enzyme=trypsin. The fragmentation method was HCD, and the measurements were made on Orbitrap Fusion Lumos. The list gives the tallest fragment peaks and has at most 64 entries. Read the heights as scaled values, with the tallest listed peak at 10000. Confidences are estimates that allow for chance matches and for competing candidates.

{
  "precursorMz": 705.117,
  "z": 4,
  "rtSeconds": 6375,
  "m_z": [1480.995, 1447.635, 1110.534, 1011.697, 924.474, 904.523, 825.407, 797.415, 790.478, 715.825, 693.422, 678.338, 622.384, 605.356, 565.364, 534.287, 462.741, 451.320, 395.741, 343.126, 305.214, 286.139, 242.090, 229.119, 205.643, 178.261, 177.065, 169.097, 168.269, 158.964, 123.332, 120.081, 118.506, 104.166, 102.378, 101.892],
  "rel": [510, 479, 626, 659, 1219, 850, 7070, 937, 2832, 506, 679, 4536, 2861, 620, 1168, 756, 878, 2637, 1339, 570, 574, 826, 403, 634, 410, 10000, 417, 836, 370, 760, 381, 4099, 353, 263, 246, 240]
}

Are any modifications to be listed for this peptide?
Yes. What should be reported: a TMTpro tag on the N-terminus and a TMTpro tag on K22.

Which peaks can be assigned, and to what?
m/z 451.32: y1 +K(+304.21)
m/z 565.36: y2 +N
m/z 622.38: y3 +G
m/z 693.42: y4 +A
m/z 790.48: y5 +P
m/z 395.74: y5²⁺
m/z 904.52: y6 +N
m/z 534.29: b3 +(+304.21)-GGD
m/z 678.34: b5 +SG
m/z 825.41: b6 +F
m/z 924.47: b7 +V
m/z 1110.53: b9 +AD
m/z 605.36: y3-NH3
m/z 797.42: a6
m/z 169.10: internal PA
m/z 229.12: internal DL
m/z 286.14: internal VAD
m/z 120.08: F immonium
m/z 305.21: intact tag

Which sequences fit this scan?
(+304.21)-GGDSGFVADLSFLDLDNPAGNK(+304.21)
Probability: 99%

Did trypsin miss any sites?
Missed sites: 0.

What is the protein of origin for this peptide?
Complement component C7 (C7, D3YXF5), residues 379 to 400.

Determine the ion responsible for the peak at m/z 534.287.
For m/z 534.287, the assignment is b3: the first 3 residues (GGD), charge 1+.

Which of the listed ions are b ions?
b3, b5, b6, b7 and b9.